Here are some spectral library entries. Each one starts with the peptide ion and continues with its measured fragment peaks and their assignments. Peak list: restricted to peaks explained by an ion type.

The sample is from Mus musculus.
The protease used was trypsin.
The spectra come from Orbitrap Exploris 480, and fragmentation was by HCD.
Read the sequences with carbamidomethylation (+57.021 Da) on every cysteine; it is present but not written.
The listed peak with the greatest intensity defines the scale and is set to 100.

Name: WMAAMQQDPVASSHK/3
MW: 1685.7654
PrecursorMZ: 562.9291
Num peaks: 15
110.071 23 H immonium
129.102 49 y(1)-H2O
130.087 19 y(1)-NH3
147.113 43 y(1)
159.092 54 W immonium
290.133 22 a(2)
363.201 38 y(7)(2+)
458.240 18 y(4)
460.201 16 b(4)
529.272 49 y(5)
591.241 16 b(5)
707.384 16 y(7)-H2O
725.395 100 y(7)
840.416 32 y(8)
968.489 18 y(9)
ID confidence: secure, 99%